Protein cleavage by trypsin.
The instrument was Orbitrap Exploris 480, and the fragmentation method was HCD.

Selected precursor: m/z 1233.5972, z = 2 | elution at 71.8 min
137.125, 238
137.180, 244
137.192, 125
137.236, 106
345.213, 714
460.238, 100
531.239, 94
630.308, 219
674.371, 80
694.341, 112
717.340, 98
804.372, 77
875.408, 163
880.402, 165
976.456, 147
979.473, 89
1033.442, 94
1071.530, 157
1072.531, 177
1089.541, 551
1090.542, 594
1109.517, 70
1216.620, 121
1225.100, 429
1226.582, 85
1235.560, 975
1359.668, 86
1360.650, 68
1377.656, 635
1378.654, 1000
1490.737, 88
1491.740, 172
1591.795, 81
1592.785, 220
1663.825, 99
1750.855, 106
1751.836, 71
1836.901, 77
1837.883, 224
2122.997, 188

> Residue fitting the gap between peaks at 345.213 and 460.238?
The separation is 115.025, consistent with aspartate (D) at residue mass 115.027.

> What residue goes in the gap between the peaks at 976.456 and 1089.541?
The match is leucine or isoleucine (L/I): gap 113.085, residue mass 113.084.

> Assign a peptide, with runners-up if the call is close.
1) KDGTEVSSATLPTAEVGESFDPTK [0.99]

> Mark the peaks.
345.213 y3, 460.238 y4, 531.239 b5, 630.308 b6, 694.341 y6, 717.340 b7, 804.372 b8, 875.408 b9, 880.402 y8, 976.456 b10, 979.473 y9, 1071.530 b11-H2O, 1072.531 b11-H2O iso1, 1089.541 b11, 1090.542 b11 iso1, 1377.656 y13, 1378.654 y13 iso1, 1490.737 y14, 1591.795 y15